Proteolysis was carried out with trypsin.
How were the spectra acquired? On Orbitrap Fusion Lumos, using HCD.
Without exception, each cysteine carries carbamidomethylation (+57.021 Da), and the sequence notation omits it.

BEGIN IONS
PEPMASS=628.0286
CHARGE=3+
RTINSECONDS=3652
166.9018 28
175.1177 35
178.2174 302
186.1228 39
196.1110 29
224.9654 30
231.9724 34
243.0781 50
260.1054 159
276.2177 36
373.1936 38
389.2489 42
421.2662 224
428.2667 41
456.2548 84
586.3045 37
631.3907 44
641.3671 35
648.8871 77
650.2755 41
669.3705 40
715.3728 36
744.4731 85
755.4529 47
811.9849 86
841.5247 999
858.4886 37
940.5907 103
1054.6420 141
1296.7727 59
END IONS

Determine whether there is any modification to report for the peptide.
Yes, it bears a diglycine remnant of ubiquitin on K6 and a diglycine remnant of ubiquitin on K11.

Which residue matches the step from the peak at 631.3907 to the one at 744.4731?
For a gap of 113.0824, the match is leucine or isoleucine (L/I), with residue mass 113.0841.

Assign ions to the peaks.
- y1, 175.1177
- y3, 389.2489
- y4, 631.3907
- y5, 744.4731
- y6, 841.5247
- y6(2+), 421.2662
- y7, 940.5907
- y8, 1054.6420
- y9, 1296.7727
- y9(2+), 648.8871
- y11(2+), 755.4529
- y12(2+), 811.9849
- b2, 260.1054
- b3, 373.1936
- b5, 586.3045
- y3-H2O(2+), 186.1228
- b2-NH3, 243.0781
- int. NVK(gg), 456.2548

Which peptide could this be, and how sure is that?
MQLNVK(gg)NVPLK(gg)TIR
Probability: 90%
Also possible: none

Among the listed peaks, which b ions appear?
b2, b3 and b5.

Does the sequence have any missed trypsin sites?
Missed cleavages: none.